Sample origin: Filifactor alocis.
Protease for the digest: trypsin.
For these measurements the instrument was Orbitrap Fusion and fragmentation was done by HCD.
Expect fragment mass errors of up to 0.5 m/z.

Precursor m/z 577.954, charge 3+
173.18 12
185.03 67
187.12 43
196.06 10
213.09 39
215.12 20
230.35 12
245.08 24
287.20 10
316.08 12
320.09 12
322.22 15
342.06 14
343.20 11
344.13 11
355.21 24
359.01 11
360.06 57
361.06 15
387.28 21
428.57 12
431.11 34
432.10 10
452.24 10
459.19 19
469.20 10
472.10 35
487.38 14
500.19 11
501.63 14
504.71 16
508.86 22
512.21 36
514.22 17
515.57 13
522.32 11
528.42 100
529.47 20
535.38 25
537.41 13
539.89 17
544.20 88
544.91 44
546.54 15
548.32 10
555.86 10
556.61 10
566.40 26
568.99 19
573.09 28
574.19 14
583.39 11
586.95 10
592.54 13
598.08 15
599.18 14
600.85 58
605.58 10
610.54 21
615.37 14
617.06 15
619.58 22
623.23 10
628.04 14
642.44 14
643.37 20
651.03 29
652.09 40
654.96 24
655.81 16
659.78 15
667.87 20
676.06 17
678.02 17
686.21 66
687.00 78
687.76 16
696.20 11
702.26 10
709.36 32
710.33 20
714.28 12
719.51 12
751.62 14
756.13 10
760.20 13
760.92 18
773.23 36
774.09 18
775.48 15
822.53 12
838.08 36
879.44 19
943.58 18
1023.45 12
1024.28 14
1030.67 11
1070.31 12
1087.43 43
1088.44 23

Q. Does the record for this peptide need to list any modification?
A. Yes; oxidation on M15.

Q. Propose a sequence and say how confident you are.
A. DPFATIGSGISLNHM[Oxidation]R
Confidence: high, 99%

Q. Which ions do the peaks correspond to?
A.
- 185.03: a2+
- 213.09: b2+
- 342.06: b3-H2O+
- 360.06: b3+
- 361.06: b3+ isotope
- 431.11: b4+
- 432.10: b4+ isotope
- 459.19: y3+
- 472.10: y8++
- 544.20: y10++
- 573.09: y4+
- 574.19: y4+ isotope
- 600.85: y11++
- 686.21: y5+
- 687.00: y13++
- 702.26: b7+
- 773.23: y6+
- 774.09: y6+ isotope
- 1087.43: y10+
- 1088.44: y10+ isotope

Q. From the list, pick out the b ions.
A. b2, b3, b4 and b7.